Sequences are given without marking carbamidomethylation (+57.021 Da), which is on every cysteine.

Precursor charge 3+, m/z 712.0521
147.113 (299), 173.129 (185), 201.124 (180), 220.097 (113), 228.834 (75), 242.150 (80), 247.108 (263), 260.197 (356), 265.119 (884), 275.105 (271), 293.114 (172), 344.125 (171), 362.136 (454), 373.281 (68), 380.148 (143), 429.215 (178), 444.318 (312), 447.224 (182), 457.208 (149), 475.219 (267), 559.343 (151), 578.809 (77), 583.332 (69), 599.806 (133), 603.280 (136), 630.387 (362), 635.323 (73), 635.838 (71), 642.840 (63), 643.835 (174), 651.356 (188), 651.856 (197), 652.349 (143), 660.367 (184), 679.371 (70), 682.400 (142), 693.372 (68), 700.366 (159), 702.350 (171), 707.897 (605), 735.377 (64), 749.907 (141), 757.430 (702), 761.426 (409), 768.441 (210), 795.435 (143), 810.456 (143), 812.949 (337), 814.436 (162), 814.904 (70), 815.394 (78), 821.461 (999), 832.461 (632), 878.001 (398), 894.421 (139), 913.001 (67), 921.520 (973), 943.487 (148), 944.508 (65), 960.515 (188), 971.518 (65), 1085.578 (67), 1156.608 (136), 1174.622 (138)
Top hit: EYSLQVLRNAQAMADALLK
Probability correct: 99%
PTMs: none
Elemental formula: C93H156N26O29S
Theoretical neutral mass: 2133.1252 Da
Mass error: +4.3 ppm
Cleavages seen: 15 of 18
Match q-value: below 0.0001
Species: Mus musculus
What each peak is:
147.113,y1
173.129,SL-CO internal
201.124,SL internal
242.150,LQ internal
260.197,y2
265.119,a2
275.105,b2-H2O
293.114,b2
362.136,b3-H2O
373.281,y3
380.148,b3
444.318,y4
475.219,b4-H2O
559.343,y5
578.809,b10-H2O++
603.280,b5-H2O
630.387,y6
642.840,b11-H2O++
651.356,y12++
651.856,y12++ M+1
702.350,b6-H2O
707.897,y13++
757.430,y14++
761.426,y7
812.949,y15-NH3++
821.461,y15++
832.461,y8
878.001,y16++
913.001,y17-NH3++
921.520,y17++
943.487,y9-NH3
960.515,y9
1085.578,b9-H2O
1156.608,b10-H2O
1174.622,b10

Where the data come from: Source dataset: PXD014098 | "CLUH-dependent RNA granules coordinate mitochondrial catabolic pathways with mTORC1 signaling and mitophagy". Derived from Mus musculus. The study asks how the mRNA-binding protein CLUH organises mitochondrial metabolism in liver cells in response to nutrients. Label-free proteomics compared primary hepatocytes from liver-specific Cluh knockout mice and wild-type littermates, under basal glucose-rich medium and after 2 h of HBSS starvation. The sample: material: primary hepatocytes; genotype: liver-specific Cluh knockout. Digestion of the proteins employed trypsin. Mass spectrometer: Q Exactive. Fragmentation method: HCD.